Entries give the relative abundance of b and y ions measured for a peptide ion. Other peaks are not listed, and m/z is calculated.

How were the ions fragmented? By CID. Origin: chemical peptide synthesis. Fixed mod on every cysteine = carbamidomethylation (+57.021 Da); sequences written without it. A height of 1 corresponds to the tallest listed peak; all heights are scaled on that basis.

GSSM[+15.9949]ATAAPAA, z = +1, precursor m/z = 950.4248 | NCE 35
329.182:0.01 (y4)
379.128:0.01 (b4)
400.219:0.01 (y5)
450.165:0.01 (b5)
501.267:0.02 (y6)
551.213:0.03 (b6)
572.304:0.01 (y7)
622.250:0.15 (b7)
693.287:1.00 (b8)
719.339:0.01 (y8)
790.340:0.05 (b9)
806.371:0.02 (y9)
861.377:0.22 (b10)
893.403:0.01 (y10)

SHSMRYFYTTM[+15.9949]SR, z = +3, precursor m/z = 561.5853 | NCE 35
175.119:0.01 (y1)
205.097:0.01 (y3^2+)
222.089:0.01 (b4^2+)
225.098:0.17 (b2)
255.621:0.01 (y4^2+)
262.151:0.01 (y2)
300.140:0.01 (b5^2+)
306.145:0.01 (y5^2+)
312.130:0.02 (b3)
381.671:0.02 (b6^2+)
387.676:0.01 (y6^2+)
409.186:0.02 (y3)
443.171:0.01 (b4)
455.205:0.06 (b7^2+)
461.210:0.01 (y7^2+)
510.234:0.05 (y4)
536.737:0.11 (b8^2+)
587.261:0.04 (b9^2+)
599.272:0.01 (b5)
611.282:0.09 (y5)
620.793:0.02 (y9^2+)
637.785:0.01 (b10^2+)
686.313:0.28 (y10^2+)
711.302:0.02 (b11^2+)
729.829:1.00 (y11^2+)
754.818:0.01 (b12^2+)
762.335:0.01 (b6)
774.345:0.06 (y6)
798.358:0.01 (y12^2+)
909.404:0.02 (b7)
921.413:0.01 (y7)
1072.467:0.01 (b8)
1084.477:0.01 (y8)
1173.515:0.01 (b9)
1240.578:0.01 (y9)
1274.562:0.01 (b10)
1371.618:0.01 (y10)

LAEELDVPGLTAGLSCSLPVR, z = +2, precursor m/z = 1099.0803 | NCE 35
314.171:0.01 (b3)
371.240:0.03 (y3)
443.214:0.01 (b4)
484.324:0.01 (y4)
530.284:0.01 (y10^2+)
556.298:0.01 (b5)
571.356:0.01 (y5)
637.350:0.01 (y12^2+)
671.325:0.04 (b6)
714.387:0.01 (y14^2+)
731.387:0.03 (y6)
763.922:0.01 (y15^2+)
770.393:0.20 (b7)
818.419:0.07 (y7)
821.435:0.01 (y16^2+)
867.446:0.01 (b8)
877.977:0.01 (y17^2+)
924.467:0.01 (b9)
931.503:0.01 (y8)
942.498:0.01 (y18^2+)
988.524:0.07 (y9)
1007.020:0.01 (y19^2+)
1037.551:0.06 (b10)
1059.562:0.05 (y10)
1138.599:0.02 (b11)
1160.609:0.12 (y11)
1209.636:0.02 (b12)
1266.658:0.01 (b13)
1273.693:0.01 (y12)
1330.715:0.02 (y13)
1379.742:0.03 (b14)
1427.767:1.00 (y14)
1466.774:0.02 (b15)
1526.836:0.06 (y15)
1626.804:0.01 (b16)
1641.863:0.04 (y16)
1713.836:0.01 (b17)
1754.947:0.01 (y17)
1826.920:0.06 (b18)
1883.990:0.01 (y18)
1923.973:0.01 (b19)

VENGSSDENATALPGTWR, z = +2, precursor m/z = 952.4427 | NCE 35
343.161:0.01 (b3)
361.198:0.02 (y2)
400.183:0.01 (b4)
462.246:0.01 (y3)
487.215:0.01 (b5)
519.267:0.02 (y4)
574.247:0.01 (b6)
608.309:0.01 (y11^2+)
616.320:1.00 (y5)
689.274:0.01 (b7)
709.339:0.01 (y13^2+)
729.404:0.30 (y6)
781.366:0.04 (y15^2+)
800.441:0.10 (y7)
818.316:0.01 (b8)
838.387:0.04 (y16^2+)
901.489:0.10 (y8)
932.359:0.03 (b9)
972.526:0.03 (y9)
1003.396:0.05 (b10)
1086.569:0.05 (y10)
1104.444:0.03 (b11)
1175.481:0.10 (b12)
1215.612:0.02 (y11)
1288.565:0.38 (b13)
1330.639:0.02 (y12)
1385.618:0.01 (b14)
1417.671:0.01 (y13)
1442.639:0.01 (b15)
1504.703:0.01 (y14)
1543.687:0.02 (b16)
1561.724:0.01 (y15)
1675.767:0.01 (y16)
1729.766:0.04 (b17)

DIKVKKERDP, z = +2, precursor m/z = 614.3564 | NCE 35
229.118:0.03 (b2)
231.098:0.01 (y2)
322.672:0.01 (y5^2+)
357.213:0.02 (b3)
387.199:0.01 (y3)
421.261:0.03 (b7^2+)
436.253:0.01 (y7^2+)
456.282:0.02 (b4)
499.311:0.11 (b8^2+)
500.301:0.16 (y8^2+)
516.241:0.02 (y4)
556.825:1.00 (b9^2+)
556.843:1.00 (y9^2+)
584.377:0.07 (b5)
644.336:0.02 (y5)
712.472:0.02 (b6)
772.431:0.02 (y6)
841.514:0.01 (b7)
871.500:0.02 (y7)
997.615:0.01 (b8)
999.595:0.02 (y8)
1112.642:0.07 (b9)
1112.679:0.07 (y9)

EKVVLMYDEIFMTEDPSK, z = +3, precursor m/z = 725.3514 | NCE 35
234.145:0.01 (y2)
258.145:0.02 (b2)
285.186:0.01 (b5^2+)
288.137:0.01 (y5^2+)
331.198:0.12 (y3)
338.661:0.01 (y6^2+)
357.213:0.01 (b3)
404.181:0.03 (y7^2+)
432.238:0.01 (b7^2+)
446.225:0.14 (y4)
456.282:0.12 (b4)
477.715:0.07 (y8^2+)
489.752:0.01 (b8^2+)
534.258:0.02 (y9^2+)
554.273:0.05 (b9^2+)
569.366:0.03 (b5)
575.267:0.23 (y5)
598.779:0.02 (y10^2+)
610.815:0.10 (b10^2+)
656.292:0.06 (y11^2+)
676.315:0.37 (y6)
684.349:0.13 (b11^2+)
700.406:0.09 (b6)
737.824:0.03 (y12^2+)
800.393:0.12 (b13^2+)
803.344:0.04 (y13^2+)
807.355:0.30 (y7)
859.886:1.00 (y14^2+)
863.470:0.03 (b7)
864.915:0.07 (b14^2+)
909.420:0.02 (y15^2+)
922.428:0.25 (b15^2+)
954.424:0.32 (y8)
958.955:0.02 (y16^2+)
970.955:0.01 (b16^2+)
978.496:0.03 (b8)
1014.471:0.07 (b17^2+)
1023.002:0.03 (y17^2+)
1067.508:0.02 (y9)
1107.539:0.08 (b9)
1196.550:0.01 (y10)
1220.623:0.09 (b10)
1311.577:0.01 (y11)
1367.692:0.02 (b11)
1474.641:0.01 (y12)

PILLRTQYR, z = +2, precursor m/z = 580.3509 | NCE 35
175.119:0.27 (y1)
211.144:0.48 (b2)
284.148:0.11 (y4^2+)
297.210:0.02 (b5^2+)
324.228:0.51 (b3)
338.182:0.15 (y2)
347.734:0.04 (b6^2+)
362.198:0.11 (y5^2+)
411.763:0.06 (b7^2+)
418.741:0.10 (y6^2+)
437.312:0.08 (b4)
466.241:0.24 (y3)
475.283:0.43 (y7^2+)
493.295:0.17 (b8^2+)
567.289:0.89 (y4)
593.413:0.31 (b5)
694.461:0.05 (b6)
723.390:0.08 (y5)
822.520:0.38 (b7)
836.474:0.05 (y6)
949.558:0.10 (y7)
985.583:1.00 (b8)
1062.642:0.03 (y8)

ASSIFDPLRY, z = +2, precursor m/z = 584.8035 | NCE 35
182.081:0.04 (y1)
246.108:0.02 (b3)
332.177:0.01 (y5^2+)
338.182:0.07 (y2)
359.193:0.11 (b4)
405.711:0.03 (y6^2+)
451.266:0.01 (y3)
462.253:0.02 (y7^2+)
494.267:0.37 (b9^2+)
506.261:0.27 (b5)
548.319:0.53 (y4)
549.285:0.14 (y9^2+)
621.288:0.17 (b6)
663.346:0.58 (y5)
718.341:0.01 (b7)
810.414:1.00 (y6)
831.425:0.04 (b8)
923.499:0.08 (y7)
987.526:0.13 (b9)
1010.531:0.09 (y8)
1097.563:0.01 (y9)

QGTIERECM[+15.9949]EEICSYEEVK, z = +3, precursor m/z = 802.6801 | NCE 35
246.181:0.06 (y2)
287.135:0.03 (b3)
334.169:0.02 (y5^2+)
343.185:0.05 (b6^2+)
375.224:0.10 (y3)
400.219:0.03 (b4)
457.700:0.13 (y7^2+)
504.266:0.12 (y4)
514.242:0.12 (y8^2+)
529.262:0.04 (b5)
561.239:0.08 (b9^2+)
625.761:0.07 (b10^2+)
643.284:0.07 (y10^2+)
667.330:0.18 (y5)
685.363:0.02 (b6)
690.282:0.50 (b11^2+)
716.802:0.11 (y11^2+)
746.824:0.41 (b12^2+)
754.362:0.60 (y6)
796.818:0.81 (y12^2+)
814.405:0.04 (b7)
826.839:0.09 (b13^2+)
914.392:1.00 (y7)
939.389:0.30 (y14^2+)
951.887:0.11 (b15^2+)
974.436:0.03 (b8)
1003.911:0.11 (y15^2+)
1027.476:0.41 (y8)
1110.977:0.08 (y17^2+)
1139.487:0.05 (y18^2+)
1156.519:0.14 (y9)
1285.562:0.07 (y10)
1432.597:0.01 (y11)
1492.641:0.01 (b12)
1592.628:0.01 (y12)

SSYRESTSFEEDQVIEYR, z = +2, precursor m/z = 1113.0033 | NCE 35
338.135:0.11 (b3)
338.182:0.11 (y2)
467.225:0.03 (y3)
494.236:0.06 (b4)
523.233:0.03 (b9^2+)
580.309:0.03 (y4)
623.278:0.05 (b5)
652.276:0.02 (b11^2+)
664.312:0.01 (y10^2+)
679.377:0.07 (y5)
710.310:0.04 (b6)
773.818:0.02 (b13^2+)
801.868:0.02 (y13^2+)
807.436:0.78 (y6)
811.358:0.05 (b7)
823.352:0.01 (b14^2+)
898.390:0.05 (b8)
922.463:0.16 (y7)
944.416:0.05 (b16^2+)
944.440:0.05 (y15^2+)
1025.948:0.07 (b17^2+)
1025.971:0.07 (y16^2+)
1045.458:0.08 (b9)
1051.505:0.21 (y8)
1069.487:0.11 (y17^2+)
1174.501:0.19 (b10)
1180.548:0.06 (y9)
1303.544:0.13 (b11)
1327.616:0.12 (y10)
1414.649:0.09 (y11)
1418.571:1.00 (b12)
1515.696:0.03 (y12)
1546.629:0.04 (b13)
1602.728:0.09 (y13)
1645.698:0.08 (b14)
1731.771:0.05 (y14)
1758.782:0.07 (b15)
1887.824:0.18 (b16)
1887.872:0.18 (y15)